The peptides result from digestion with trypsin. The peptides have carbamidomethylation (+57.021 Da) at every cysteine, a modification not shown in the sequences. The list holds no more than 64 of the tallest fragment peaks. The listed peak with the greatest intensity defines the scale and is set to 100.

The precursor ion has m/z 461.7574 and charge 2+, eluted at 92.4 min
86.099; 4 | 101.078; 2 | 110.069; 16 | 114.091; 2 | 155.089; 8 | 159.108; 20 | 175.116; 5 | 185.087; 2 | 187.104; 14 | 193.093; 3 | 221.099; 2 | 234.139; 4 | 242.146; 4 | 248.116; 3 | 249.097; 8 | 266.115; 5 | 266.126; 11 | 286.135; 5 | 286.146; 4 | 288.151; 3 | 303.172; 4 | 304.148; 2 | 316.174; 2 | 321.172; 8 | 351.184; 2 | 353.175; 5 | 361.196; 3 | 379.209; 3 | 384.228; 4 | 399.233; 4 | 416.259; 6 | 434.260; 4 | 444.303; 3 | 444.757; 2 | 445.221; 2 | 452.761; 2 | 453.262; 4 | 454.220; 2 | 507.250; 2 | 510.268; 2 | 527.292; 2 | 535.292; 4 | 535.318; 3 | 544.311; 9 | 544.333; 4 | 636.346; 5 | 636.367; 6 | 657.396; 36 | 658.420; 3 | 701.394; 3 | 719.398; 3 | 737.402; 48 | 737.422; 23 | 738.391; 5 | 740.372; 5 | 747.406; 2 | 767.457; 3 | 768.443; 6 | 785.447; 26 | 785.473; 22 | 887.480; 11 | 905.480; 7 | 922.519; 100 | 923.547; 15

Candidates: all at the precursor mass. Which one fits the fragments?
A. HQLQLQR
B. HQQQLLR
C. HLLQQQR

The answer is A, HQLQLQR.

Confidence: 90%
Peaks accounted for: 86.099 imm L/I | 110.069 imm H | 175.116 y1 | 248.116 b2-18 | 249.097 b2-17 | 266.126 b2 | 286.146 y2-17 | 303.172 y2 | 361.196 b3-18 | 379.209 b3 | 399.233 y3-17 | 416.259 y3 | 452.761 p-18(2+) | 527.292 y4-17 | 544.311 y4 | 657.396 y5 | 768.443 y6-17 | 785.473 y6
Probable co-eluting peptide: SVTTTISSK [z=2] - 187.104 b2 | 288.151 b3 | 321.172 y3 | 434.260 y4 | 636.346 y6 | 737.402 y7